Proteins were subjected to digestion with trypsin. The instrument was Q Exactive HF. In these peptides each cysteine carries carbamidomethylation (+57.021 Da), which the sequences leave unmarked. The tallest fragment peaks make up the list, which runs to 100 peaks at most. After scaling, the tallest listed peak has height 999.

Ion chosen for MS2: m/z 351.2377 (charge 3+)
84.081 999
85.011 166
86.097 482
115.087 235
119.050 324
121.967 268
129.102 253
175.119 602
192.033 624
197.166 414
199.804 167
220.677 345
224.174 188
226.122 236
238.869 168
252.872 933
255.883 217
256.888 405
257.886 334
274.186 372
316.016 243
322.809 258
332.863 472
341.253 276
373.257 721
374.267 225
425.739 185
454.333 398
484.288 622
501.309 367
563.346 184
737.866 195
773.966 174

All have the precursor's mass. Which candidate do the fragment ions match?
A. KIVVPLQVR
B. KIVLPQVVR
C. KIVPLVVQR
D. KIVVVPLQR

The answer is B. Matching the b and y ions to the spectrum gives 3 for A, 6 for B, 3 for C and 2 for D.

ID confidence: high, 99%
Matched peaks:
* 84.081 = imm K-NH3
* 86.097 = imm L/I
* 175.119 = y1
* 224.174 = b2-H2O
* 274.186 = y2
* 341.253 = b3
* 373.257 = y3
* 454.333 = b4
* 484.288 = y4-NH3
* 501.309 = y4